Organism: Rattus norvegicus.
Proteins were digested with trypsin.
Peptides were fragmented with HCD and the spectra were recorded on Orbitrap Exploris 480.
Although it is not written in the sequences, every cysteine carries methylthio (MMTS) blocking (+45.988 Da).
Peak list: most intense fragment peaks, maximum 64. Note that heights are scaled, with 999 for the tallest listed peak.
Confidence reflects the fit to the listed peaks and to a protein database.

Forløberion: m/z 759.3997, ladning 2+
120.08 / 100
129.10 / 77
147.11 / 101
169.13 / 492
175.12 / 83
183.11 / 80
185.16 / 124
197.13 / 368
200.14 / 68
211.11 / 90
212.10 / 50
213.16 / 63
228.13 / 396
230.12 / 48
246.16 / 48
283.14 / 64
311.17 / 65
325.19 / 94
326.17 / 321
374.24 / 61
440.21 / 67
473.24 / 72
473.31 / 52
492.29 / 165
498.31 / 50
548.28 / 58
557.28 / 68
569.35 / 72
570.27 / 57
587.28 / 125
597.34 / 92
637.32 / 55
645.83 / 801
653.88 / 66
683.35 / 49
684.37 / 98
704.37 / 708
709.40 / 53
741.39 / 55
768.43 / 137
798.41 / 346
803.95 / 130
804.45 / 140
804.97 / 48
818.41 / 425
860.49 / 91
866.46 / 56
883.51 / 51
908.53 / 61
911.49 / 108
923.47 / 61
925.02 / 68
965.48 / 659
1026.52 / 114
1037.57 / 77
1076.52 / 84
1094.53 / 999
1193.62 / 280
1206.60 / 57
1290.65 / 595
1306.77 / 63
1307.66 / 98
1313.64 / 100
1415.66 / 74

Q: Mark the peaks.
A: 175.12 y1 +R, 246.16 y2 +A, 492.29 y4 +FV, 704.37 y6 +PD, 818.41 y7 +N, 965.48 y8 +F, 1094.53 y9 +E, 1290.65 y11 +PV, 645.83 y11 2+, 228.13 b2 +IN, 325.19 b3 +P, 1076.52 y9-H2O, 637.32 y11-NH3 2+, 211.11 b2-NH3, 200.14 a2, 169.13 PV-CO internal, 197.13 PV internal, 212.10 NP internal, 311.17 NPV internal, 326.17 PVE internal, 440.21 NPVE internal, 473.24 PVEF internal, 587.28 PVEFN internal, 120.08 Imm-F

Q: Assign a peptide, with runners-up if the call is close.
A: INPVEFNPDFVAR (high)